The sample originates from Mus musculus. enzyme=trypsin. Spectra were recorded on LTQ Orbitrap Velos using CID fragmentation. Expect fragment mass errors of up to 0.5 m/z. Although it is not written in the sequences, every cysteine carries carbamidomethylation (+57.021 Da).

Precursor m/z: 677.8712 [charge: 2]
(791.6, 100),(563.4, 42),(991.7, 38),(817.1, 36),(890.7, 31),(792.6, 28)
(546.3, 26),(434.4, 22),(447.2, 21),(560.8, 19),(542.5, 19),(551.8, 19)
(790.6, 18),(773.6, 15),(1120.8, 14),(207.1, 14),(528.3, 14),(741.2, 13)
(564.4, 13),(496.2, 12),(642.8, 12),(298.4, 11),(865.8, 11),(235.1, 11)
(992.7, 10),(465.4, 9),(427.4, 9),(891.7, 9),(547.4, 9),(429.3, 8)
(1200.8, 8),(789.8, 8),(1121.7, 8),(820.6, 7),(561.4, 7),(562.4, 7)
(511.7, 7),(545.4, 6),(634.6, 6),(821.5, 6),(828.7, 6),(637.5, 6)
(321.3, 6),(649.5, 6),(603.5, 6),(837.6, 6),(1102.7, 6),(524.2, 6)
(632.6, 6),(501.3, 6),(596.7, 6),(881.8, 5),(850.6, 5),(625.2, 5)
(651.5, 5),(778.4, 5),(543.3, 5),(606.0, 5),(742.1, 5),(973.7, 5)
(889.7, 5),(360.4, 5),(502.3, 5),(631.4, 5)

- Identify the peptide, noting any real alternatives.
  SFETVLDEIR[+10.0083]K[+8.0142]
Certainty: 0.99

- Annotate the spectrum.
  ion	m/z
y6	791.6
y4	563.4
y8	991.7
y7	890.7
y6 13C	792.6
b5-H2O	546.3
y3	434.4
b4-H2O	447.2
y6-H2O	773.6
y9	1120.8
a2	207.1
b5	564.4
b2	235.1
y8 13C	992.7
b4	465.4
y7 13C	891.7
b5-H2O 13C	547.4
b10	1200.8
y9 13C	1121.7
y4-H2O	545.4
y10^2	634.6
y2	321.3
a6	649.5
y9-H2O	1102.7
y8-H2O	973.7

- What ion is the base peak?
  The peak at m/z 791.6 is assigned to y6, which represents the last 6 residues (LDEIRK), charge 1+.